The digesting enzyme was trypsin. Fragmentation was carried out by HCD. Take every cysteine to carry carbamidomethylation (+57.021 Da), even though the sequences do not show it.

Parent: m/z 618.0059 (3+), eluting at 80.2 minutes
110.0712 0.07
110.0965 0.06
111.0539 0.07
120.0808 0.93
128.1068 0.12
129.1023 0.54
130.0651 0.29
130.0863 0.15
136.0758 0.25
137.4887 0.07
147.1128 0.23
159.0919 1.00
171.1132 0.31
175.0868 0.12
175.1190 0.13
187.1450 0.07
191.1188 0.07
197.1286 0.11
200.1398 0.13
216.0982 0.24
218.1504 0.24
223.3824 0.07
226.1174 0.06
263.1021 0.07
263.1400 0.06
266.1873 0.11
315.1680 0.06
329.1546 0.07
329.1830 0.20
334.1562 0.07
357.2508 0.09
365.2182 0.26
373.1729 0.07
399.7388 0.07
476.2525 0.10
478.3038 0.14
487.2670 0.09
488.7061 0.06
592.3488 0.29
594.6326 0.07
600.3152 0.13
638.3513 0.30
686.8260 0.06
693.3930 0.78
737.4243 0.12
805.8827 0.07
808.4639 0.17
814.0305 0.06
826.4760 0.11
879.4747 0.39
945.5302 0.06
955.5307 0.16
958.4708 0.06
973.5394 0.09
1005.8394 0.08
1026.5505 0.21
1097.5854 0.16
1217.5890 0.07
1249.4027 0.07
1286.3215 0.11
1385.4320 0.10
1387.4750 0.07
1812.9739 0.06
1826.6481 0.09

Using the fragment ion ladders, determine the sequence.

Precursor: m/z 618.0059; charge: 3+; neutral mass: 1850.996 Da.

Here is the y series, read from the C-terminus and starting from water plus a proton (19.018):
y1 147.1128: +128.0950 = K
y2 218.1504: +71.0376 = A
y3 365.2182: +147.0678 = F
y4 478.3038: +113.0856 = L/I
y5 592.3488: +114.0450 = N
y6 693.3930: +101.0442 = T
y7 879.4747: +186.0817 = W
y8 1026.5505: +147.0758 = F
y9 1097.5854: +71.0349 = A
Subtract the last y ion from the whole peptide (MH+): 754.42 = an unresolved gap

b ladder from the N-terminus, baseline proton = 1.007:
b 826.4760: +825.4687 = an unresolved gap
b 973.5394: +147.0634 = F

Together the steps give (754.42 Da)AFWTNLFAK, with each open stretch written as its mass. Mass does not tell L from I, so L stands for either.

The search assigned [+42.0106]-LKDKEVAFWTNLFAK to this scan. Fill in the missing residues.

- [+42.0106]-LKDKEV: calculated 754.423, observed 754.42
The peptide's calculated mass is 1850.993 Da.

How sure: high, 99%
Labelled peaks:
147.1128	y1
218.1504	y2
365.2182	y3
478.3038	y4
592.3488	y5
693.3930	y6
879.4747	y7
1026.5505	y8
1097.5854	y9
826.4760	b7
973.5394	b8
487.2670	b8++
129.1023	y1-H2O
130.0863	y1-NH3
200.1398	y2-H2O
266.1873	b2-H2O
638.3513	b5-H2O
737.4243	b6-H2O
808.4639	b7-H2O
955.5307	b8-H2O
128.1068	a1
171.1132	internal-VA
216.0982	internal-TN
329.1830	internal-TNL
334.1562	internal-FW
373.1729	internal-DKE
476.2525	internal-TNLF
120.0808	immonium F
159.0919	immonium W